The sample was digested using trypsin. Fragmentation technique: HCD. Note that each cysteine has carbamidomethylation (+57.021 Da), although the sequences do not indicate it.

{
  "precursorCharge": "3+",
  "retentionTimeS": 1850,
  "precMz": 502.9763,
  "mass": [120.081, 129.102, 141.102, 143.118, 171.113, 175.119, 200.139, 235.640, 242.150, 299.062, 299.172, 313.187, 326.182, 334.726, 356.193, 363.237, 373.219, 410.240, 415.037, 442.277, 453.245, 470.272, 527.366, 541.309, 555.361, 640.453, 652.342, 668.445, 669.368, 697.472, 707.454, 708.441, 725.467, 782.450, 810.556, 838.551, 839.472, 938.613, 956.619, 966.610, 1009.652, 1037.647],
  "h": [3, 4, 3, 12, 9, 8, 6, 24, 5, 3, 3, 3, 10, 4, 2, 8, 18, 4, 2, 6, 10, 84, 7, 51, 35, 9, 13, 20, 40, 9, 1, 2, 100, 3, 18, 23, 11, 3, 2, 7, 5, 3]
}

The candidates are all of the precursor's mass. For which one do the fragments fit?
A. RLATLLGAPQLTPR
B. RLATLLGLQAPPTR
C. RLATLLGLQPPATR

RLATLLGLQAPPTR, choice B. Matched ions (b and y): 10 for A, 17 for B and 13 for C.

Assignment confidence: secure
Matched peaks: internal LG-CO 143.118, internal LG 171.113, y1 175.119, y4²⁺ 235.640, internal LQ 242.150, internal GLQ 299.172, internal LQA 313.187, y6-H2O²⁺ 326.182, b6²⁺ 334.726, y3-NH3 356.193, b7²⁺ 363.237, y3 373.219, internal LQAP 410.240, b4 442.277, y4-NH3 453.245, y4 470.272, a5 527.366, y5 541.309, b5 555.361, a6 640.453, y6-NH3 652.342, b6 668.445, y6 669.368, a7 697.472, b7-H2O 707.454, b7-NH3 708.441, b7 725.467, y7 782.450, a8 810.556, b8 838.551, y8 839.472, a9 938.613, b9 966.610, a10 1009.652, b10 1037.647